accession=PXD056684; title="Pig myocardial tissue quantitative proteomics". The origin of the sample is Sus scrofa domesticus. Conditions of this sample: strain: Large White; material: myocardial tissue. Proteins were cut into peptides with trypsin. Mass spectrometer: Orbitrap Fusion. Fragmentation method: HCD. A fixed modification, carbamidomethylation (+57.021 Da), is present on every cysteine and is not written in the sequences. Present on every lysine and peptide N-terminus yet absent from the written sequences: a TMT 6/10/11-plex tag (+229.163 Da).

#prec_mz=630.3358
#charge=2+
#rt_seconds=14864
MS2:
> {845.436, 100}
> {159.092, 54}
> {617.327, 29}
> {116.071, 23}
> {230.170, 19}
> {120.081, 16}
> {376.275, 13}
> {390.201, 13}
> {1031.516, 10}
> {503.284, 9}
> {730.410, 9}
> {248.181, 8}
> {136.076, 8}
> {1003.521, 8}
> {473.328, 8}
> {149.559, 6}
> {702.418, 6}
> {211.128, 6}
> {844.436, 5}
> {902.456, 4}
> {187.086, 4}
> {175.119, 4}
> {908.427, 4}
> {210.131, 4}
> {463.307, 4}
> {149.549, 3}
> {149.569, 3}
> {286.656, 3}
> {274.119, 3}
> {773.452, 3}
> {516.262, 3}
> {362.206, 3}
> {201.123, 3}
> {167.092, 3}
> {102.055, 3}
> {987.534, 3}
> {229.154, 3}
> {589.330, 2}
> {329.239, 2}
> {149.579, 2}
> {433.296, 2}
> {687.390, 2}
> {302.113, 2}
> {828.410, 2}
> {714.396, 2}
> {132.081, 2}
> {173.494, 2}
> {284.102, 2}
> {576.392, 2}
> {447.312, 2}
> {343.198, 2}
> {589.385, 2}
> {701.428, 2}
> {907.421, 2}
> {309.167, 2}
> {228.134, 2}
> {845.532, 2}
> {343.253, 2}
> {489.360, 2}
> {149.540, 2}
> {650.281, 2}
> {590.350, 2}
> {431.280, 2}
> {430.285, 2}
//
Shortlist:
1. CLNIDWIP (prob. 0.99)
Formula: C55[13C]4H91N12[15N]O15S; Explained intensity: 64%; Cleavages seen: 7 of 7; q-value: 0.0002; Measured neutral mass: 1258.657 Da
Labelled peaks: {"y1": 116.07, "Imm-W": 159.09, "LN internal": 228.13, "y2": 229.15, "tag ion": 230.17, "DW-CO internal": 274.12, "DW internal": 302.11, "a1": 362.21, "b1": 390.20, "b2": 503.28, "a3": 589.33, "b3": 617.33, "a4": 702.42, "b4": 730.41, "b5-NH3": 828.41, "b5": 845.44, "a6": 1003.52, "b6": 1031.52}